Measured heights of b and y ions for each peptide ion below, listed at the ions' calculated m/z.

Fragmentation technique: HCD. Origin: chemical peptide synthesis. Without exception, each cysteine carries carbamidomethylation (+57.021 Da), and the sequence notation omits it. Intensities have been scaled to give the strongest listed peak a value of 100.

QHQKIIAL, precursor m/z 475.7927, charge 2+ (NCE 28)
132.102 (int. 77) = y1
203.139 (int. 100) = y2
266.125 (int. 13) = b2
316.223 (int. 11) = y3
374.727 (int. 7) = b6(2+)
394.183 (int. 16) = b3
411.763 (int. 27) = y7(2+)
557.402 (int. 16) = y5
635.362 (int. 16) = b5
685.461 (int. 25) = y6
748.446 (int. 21) = b6
819.484 (int. 8) = b7

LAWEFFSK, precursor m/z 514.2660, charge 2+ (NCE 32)
147.113 (int. 9) = y1
185.128 (int. 46) = b2
234.145 (int. 31) = y2
371.208 (int. 3) = b3
381.213 (int. 40) = y3
422.205 (int. 8) = y6(2+)
457.724 (int. 1) = y7(2+)
500.250 (int. 2) = b4
528.282 (int. 59) = y4
647.319 (int. 1) = b5
657.324 (int. 56) = y5
843.404 (int. 100) = y6
914.441 (int. 56) = y7

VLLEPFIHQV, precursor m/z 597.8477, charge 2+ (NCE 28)
118.086 (int. 1) = y1
213.160 (int. 72) = b2
246.145 (int. 2) = y2
322.182 (int. 1) = y5(2+)
326.244 (int. 23) = b3
370.708 (int. 29) = y6(2+)
383.204 (int. 28) = y3
435.229 (int. 1) = y7(2+)
455.286 (int. 11) = b4
491.771 (int. 1) = y8(2+)
496.288 (int. 7) = y4
539.308 (int. 1) = b9(2+)
548.313 (int. 1) = y9(2+)
552.339 (int. 1) = b5
643.356 (int. 4) = y5
699.408 (int. 1) = b6
740.409 (int. 100) = y6
812.492 (int. 1) = b7
869.452 (int. 16) = y7
949.551 (int. 1) = b8
982.536 (int. 39) = y8
1077.609 (int. 1) = b9
1095.620 (int. 4) = y9

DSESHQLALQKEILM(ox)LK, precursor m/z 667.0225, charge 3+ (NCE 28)
147.113 (int. 44) = y1
203.066 (int. 24) = b2
260.197 (int. 26) = y2
332.109 (int. 11) = b3
399.175 (int. 7) = b7(2+)
407.232 (int. 22) = y3
419.141 (int. 8) = b4
434.693 (int. 15) = b8(2+)
445.773 (int. 32) = y7(2+)
491.235 (int. 9) = b9(2+)
509.802 (int. 20) = y8(2+)
520.316 (int. 28) = y4
556.200 (int. 22) = b5
566.344 (int. 22) = y9(2+)
601.862 (int. 26) = y10(2+)
633.400 (int. 41) = y5
658.405 (int. 17) = y11(2+)
683.833 (int. 48) = b12(2+)
684.258 (int. 29) = b6
722.434 (int. 40) = y12(2+)
740.376 (int. 19) = b13(2+)
762.443 (int. 100) = y6
790.963 (int. 54) = y13(2+)
796.918 (int. 13) = b14(2+)
797.342 (int. 30) = b7
834.479 (int. 59) = y14(2+)
868.380 (int. 85) = b8
870.435 (int. 18) = b15(2+)
890.538 (int. 55) = y7
899.001 (int. 26) = y15(2+)
926.977 (int. 16) = b16(2+)
981.464 (int. 48) = b9
1018.597 (int. 18) = y8
1109.522 (int. 26) = b10